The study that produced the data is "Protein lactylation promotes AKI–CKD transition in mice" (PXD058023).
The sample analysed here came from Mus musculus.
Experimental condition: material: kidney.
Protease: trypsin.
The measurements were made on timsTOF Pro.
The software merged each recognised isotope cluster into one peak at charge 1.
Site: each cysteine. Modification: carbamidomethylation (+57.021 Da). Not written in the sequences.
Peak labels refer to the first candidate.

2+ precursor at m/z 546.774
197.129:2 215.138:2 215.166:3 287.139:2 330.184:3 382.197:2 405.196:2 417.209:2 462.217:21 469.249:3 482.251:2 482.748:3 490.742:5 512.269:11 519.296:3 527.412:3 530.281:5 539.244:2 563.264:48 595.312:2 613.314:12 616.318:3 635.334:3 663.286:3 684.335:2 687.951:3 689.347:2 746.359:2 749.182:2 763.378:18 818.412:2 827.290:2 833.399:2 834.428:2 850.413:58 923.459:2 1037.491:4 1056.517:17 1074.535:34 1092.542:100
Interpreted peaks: y3 at 405.196, y4 at 462.217, y5 at 563.264, y6 at 763.378, y6²⁺ at 382.197, y7 at 850.413, y8²⁺ at 482.251, b4 at 530.281, y6-NH3 at 746.359, b4-H2O at 512.269, b5-H2O at 613.314, a2 at 215.138, p at 1092.542, y8²⁺ iso1 at 482.748
Candidate peptides:
#1 ELSK(lac)TGEEK (medium)